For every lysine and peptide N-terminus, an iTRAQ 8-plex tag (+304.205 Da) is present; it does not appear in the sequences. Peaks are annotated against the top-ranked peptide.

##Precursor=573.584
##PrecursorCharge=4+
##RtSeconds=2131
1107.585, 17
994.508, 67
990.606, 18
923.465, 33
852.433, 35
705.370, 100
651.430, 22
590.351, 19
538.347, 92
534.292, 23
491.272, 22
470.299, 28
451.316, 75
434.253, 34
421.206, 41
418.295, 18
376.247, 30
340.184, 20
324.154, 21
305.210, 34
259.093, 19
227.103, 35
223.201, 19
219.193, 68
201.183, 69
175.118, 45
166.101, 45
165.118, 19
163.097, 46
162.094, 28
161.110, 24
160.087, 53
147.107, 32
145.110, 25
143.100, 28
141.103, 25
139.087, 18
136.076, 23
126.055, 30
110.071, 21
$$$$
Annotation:
| m/z | ion |
|---|---|
| 305.210 | tag ion |
| 324.154 | internal PPE |
| 340.184 | internal PEL |
| 421.206 | internal PPPE |
| 434.253 | b1+ |
| 451.316 | y1+ |
| 491.272 | b2+ |
| 534.292 | internal PPPEL |
| 538.347 | y2+ |
| 651.430 | y3+ |
| 705.370 | b4+ |
| 852.433 | b5+ |
| 923.465 | b6+ |
| 990.606 | y6+ |
| 994.508 | b7+ |
| 1107.585 | b8+ |
First choice: EGVDFAALPPPELLSK
Posterior probability: 99%
Molecular formula: C92[13C]14H171N23[15N]2O30; Monoisotopic mass: 2290.3034 Da; Intensity explained: 46%; Bonds covered: 11 of 15; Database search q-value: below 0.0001; Neutral mass: 2290.307 Da

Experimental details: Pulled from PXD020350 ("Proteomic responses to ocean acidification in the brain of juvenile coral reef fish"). Species: Acanthochromis polyacanthus. Conditions of this sample: material: whole brain; time: juvenile, 5 weeks old; extract: protein, tryptic peptides, SCX fractionated; mixed channels: control and elevated CO2 (short-term, long-term, inter-generational) for sensitive and tolerant parental phenotypes. The digestion used trypsin. The spectra were recorded on Q Exactive HF.